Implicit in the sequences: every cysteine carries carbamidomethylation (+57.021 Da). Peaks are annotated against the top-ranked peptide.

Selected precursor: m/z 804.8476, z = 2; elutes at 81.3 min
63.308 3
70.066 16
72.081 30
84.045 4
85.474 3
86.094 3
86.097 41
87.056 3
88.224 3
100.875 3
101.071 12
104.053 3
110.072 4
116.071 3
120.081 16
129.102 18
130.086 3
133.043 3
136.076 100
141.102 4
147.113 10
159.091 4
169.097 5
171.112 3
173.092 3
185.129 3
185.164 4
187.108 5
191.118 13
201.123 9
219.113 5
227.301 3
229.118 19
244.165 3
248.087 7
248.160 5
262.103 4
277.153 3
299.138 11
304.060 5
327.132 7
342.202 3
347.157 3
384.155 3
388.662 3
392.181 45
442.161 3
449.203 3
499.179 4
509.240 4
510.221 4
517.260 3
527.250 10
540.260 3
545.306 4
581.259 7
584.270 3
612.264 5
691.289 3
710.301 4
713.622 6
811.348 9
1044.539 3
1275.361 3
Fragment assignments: 147.113 [y1+]; 248.160 [y2+]; 510.221 [y4+]; 581.259 [y5+]; 710.301 [y6+]; 811.348 [y7+]; 229.118 [b2+]; 392.181 [b3+]; 612.264 [b5+]; 129.102 [y1-H2O+]; 130.086 [y1-NH3+]; 517.260 [y5-CH4SO+]; 201.123 [a2+]; 584.270 [a5+]; 299.138 [int. YY-CO]; 327.132 [int. YY]; 384.155 [int. YYG]; 442.161 [int. DYY]; 499.179 [int. DYYG]; 84.045 [imm(E-H2O)]; 86.097 [imm(L/I)]; 104.053 [imm(M)]; 136.076 [imm(Y)]; 159.091 [imm(W)]
Best match: LDYYGWTEADM[+15.9949]TK
Posterior probability: 99%
Cleavages seen: 9 of 12
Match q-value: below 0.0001
Observed mass: 1607.681 Da
Order taken from the database: L1-D2, Y4-G5, D10-M11

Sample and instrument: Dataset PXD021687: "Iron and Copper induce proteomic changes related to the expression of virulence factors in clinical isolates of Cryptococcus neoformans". The sample was prepared from Cryptococcus neoformans VNI. Recorded for this sample: strain: clinical isolate 2807 (VNI); material: cytoplasmic protein extract of yeast cells; medium: minimal medium. Proteolysis: trypsin. The experiment used Q Exactive HF as its mass spectrometer.